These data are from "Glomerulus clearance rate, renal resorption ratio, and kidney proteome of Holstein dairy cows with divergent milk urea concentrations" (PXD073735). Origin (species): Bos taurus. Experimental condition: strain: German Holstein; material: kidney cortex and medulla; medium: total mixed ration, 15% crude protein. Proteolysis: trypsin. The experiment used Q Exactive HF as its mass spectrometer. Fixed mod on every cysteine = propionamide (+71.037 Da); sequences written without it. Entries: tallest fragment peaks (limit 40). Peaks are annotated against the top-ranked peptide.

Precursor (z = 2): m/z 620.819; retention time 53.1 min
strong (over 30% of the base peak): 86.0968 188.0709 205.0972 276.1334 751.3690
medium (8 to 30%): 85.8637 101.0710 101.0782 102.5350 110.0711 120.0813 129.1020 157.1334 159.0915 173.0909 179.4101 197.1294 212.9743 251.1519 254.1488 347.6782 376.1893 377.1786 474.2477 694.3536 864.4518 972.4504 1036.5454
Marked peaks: y1 205.0972, imm(L/I) 86.0968, b7 751.3690, y2 276.1334, b8 864.4518, b2 251.1519, b7^2 376.1893, imm(W) 159.0915, b6 694.3536, imm(Q) 101.0710, imm(H) 110.0711, b10 1036.5454, b9-H2O^2 474.2477, internal TA 173.0909, b6^2 347.6782, y3 377.1786
Possible identities:
1. HIVSEQGITAW: secure, 99%
Modifications: none; Explained intensity: 67%; Bonds covered: 6 of 10; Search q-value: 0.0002; Termini: one end was not made by the enzyme; Residues whose order the peaks leave open: H1-I2, V3-Q6